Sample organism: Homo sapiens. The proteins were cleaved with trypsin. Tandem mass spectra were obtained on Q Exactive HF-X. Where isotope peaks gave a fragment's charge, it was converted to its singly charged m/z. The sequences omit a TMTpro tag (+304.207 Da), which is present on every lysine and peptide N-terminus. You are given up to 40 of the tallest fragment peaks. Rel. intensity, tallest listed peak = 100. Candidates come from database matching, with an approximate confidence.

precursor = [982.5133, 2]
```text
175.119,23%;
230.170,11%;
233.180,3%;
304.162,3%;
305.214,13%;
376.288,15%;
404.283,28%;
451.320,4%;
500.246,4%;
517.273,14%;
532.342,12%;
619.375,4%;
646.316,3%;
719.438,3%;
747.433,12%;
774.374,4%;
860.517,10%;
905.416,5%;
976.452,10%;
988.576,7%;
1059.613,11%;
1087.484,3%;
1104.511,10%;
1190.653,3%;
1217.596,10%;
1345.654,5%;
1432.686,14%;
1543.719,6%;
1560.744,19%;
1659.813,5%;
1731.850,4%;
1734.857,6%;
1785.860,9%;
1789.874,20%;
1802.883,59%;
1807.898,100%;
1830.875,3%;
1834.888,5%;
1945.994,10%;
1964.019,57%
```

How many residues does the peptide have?
14 residues long.

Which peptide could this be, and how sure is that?
VQSQLQAMQENVER
Chance of being right: 0.99

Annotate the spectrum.
175.119: y1, 304.162: y2, 517.273: y4, 646.316: y5, 774.374: y6, 905.416: y7, 976.452: y8, 1104.511: y9, 1217.596: y10, 1345.654: y11, 1432.686: y12, 1560.744: y13, 404.283: b1, 532.342: b2, 619.375: b3, 747.433: b4, 860.517: b5, 988.576: b6, 1059.613: b7, 1190.653: b8, 500.246: y4-NH3, 1087.484: y9-NH3, 1543.719: y13-NH3, 376.288: a1, 719.438: a4, 1964.019: p, 305.214: intact tag